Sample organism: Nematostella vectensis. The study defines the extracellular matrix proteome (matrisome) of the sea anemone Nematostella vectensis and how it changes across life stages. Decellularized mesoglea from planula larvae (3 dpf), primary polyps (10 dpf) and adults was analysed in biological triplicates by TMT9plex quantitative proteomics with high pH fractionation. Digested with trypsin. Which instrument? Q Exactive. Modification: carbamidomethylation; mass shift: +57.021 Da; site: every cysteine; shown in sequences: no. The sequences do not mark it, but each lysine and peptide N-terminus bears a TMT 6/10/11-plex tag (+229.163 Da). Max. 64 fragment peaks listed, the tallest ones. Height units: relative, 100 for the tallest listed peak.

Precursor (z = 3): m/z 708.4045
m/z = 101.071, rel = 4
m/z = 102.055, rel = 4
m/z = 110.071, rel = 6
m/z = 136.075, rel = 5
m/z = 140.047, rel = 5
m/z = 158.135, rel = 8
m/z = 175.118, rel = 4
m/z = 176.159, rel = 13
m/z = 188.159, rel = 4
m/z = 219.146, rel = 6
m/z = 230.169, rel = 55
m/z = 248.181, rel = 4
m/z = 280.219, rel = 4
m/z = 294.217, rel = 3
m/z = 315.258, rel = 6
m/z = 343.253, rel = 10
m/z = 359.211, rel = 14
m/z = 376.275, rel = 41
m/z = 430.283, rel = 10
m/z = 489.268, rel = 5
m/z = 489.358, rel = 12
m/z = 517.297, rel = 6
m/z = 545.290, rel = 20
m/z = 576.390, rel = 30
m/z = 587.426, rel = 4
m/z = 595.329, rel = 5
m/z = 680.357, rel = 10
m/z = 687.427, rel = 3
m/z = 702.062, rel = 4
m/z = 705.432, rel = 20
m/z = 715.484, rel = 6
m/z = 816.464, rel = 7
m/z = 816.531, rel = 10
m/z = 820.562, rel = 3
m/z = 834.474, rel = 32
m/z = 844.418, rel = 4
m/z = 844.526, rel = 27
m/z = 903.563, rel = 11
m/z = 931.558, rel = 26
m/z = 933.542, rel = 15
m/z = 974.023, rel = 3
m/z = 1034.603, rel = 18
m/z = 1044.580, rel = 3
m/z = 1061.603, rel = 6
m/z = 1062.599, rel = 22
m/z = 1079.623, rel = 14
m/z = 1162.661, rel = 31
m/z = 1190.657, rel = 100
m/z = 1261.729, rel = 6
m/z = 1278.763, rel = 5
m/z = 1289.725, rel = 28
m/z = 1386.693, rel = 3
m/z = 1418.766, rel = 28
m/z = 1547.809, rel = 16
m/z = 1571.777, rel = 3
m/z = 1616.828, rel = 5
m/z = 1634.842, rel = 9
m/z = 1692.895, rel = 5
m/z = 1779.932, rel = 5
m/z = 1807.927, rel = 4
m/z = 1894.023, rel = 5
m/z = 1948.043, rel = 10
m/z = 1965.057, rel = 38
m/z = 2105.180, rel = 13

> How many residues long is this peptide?
Length: 12 residues.

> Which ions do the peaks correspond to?
376.275 y_1 +K
489.358 y_2 +L
576.390 y_3 +S
705.432 y_4 +E
834.474 y_5 +E
933.542 y_6 +V
1061.603 y_7 +Q
587.426 b_1 +K
294.217 b_1^2
715.484 b_2 +Q
844.526 b_3 +E
931.558 b_4 +S
1062.599 b_5 +M
1190.657 b_6 +Q
1289.725 b_7 +V
1418.766 b_8 +E
1547.809 b_9 +E
1634.842 b_10 +S
687.427 y_4-H2O
816.464 y_5-H2O
1044.580 b_5-H2O
1616.828 b_10-H2O
816.531 a_3
903.563 a_4
1034.603 a_5
1162.661 a_6
1261.729 a_7
101.071 immonium Q
102.055 immonium E
230.169 tag ion

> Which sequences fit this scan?
KQESMQVEESLK
Chance of being right: 0.99
Lower-ranked matches: none

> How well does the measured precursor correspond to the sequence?
Computed m/z 708.4044, giving +0.2 ppm error.

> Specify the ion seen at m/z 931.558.
Peak at m/z 931.558, assigned b_4: the first 4 residues (KQES), charge 1+.

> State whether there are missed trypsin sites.
Yes: after K1 (1 in all).

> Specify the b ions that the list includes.
b1, b2, b3, b4, b5, b6, b7, b8, b9 and b10.